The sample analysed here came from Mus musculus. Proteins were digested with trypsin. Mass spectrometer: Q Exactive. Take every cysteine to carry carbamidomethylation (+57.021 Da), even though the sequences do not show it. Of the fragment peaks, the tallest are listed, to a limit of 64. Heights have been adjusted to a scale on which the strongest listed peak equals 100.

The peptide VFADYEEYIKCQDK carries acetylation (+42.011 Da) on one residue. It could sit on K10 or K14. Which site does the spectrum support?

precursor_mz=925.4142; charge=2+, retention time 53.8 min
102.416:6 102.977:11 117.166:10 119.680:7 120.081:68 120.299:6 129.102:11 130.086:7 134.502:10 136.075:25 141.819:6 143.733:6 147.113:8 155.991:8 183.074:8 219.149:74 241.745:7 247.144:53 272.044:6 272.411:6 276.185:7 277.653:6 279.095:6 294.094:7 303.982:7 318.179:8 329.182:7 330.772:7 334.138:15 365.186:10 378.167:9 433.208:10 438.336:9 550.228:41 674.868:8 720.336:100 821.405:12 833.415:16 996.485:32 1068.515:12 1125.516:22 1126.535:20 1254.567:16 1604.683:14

When tested against y1 at 147.113 and y4 at 550.228, the placement at K10 holds and the placement at K14 does not. site: K10 | peptide: VFADYEEYIK[Acetyl]CQDK.

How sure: 99%
Ion assignments: 147.113 -> y1 | 550.228 -> y4 | 720.336 -> y5 | 833.415 -> y6 | 996.485 -> y7 | 1125.516 -> y8 | 1254.567 -> y9 | 247.144 -> b2 | 318.179 -> b3 | 433.208 -> b4 | 129.102 -> y1-H2O | 130.086 -> y1-NH3 | 219.149 -> a2 | 279.095 -> int(DY) | 334.138 -> int(FAD) | 120.081 -> immonium F | 136.075 -> immonium Y